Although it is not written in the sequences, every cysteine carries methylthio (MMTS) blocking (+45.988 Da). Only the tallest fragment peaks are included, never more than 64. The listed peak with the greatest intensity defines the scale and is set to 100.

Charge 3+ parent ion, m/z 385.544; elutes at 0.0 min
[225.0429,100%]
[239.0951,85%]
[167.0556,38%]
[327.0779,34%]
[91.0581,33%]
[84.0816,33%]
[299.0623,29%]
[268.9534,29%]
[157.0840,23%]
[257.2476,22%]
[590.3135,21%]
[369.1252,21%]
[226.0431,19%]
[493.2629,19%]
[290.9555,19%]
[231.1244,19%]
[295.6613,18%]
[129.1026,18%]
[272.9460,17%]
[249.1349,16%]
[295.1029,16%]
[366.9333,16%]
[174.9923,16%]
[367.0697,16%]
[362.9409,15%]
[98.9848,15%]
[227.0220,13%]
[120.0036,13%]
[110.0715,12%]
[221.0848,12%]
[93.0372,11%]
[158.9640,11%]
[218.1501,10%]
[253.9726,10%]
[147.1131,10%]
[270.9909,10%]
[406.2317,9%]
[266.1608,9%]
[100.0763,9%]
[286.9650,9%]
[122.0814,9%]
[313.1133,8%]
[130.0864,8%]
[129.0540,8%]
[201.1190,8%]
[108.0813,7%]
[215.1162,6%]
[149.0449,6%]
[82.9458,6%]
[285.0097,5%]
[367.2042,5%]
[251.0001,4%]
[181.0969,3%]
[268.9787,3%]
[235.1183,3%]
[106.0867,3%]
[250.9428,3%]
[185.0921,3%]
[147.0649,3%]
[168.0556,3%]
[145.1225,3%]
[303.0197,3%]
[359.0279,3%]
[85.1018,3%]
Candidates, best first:
1. KHPTTPSSTAK	0.90
Modifications: none
Calculated monoisotopic mass: 1153.6091 Da
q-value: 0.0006
Species: Homo sapiens
Termini: one end was not made by the enzyme
Identified fragments:
84.0816 immonium K-NH3
110.0715 immonium H
129.1026 y1-H2O
130.0864 y1-NH3
147.1131 y1
218.1501 y2
249.1349 b2-NH3
266.1608 b2
295.6613 y6++
406.2317 y4
493.2629 y5
590.3135 y6

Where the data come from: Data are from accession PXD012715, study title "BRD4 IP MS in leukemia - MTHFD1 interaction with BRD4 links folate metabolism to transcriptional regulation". The origin of the sample is Homo sapiens. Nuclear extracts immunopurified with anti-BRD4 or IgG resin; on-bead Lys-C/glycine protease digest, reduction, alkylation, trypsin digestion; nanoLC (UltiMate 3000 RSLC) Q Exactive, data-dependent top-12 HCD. Digestion enzyme: trypsin. These are HCD spectra acquired on Q Exactive.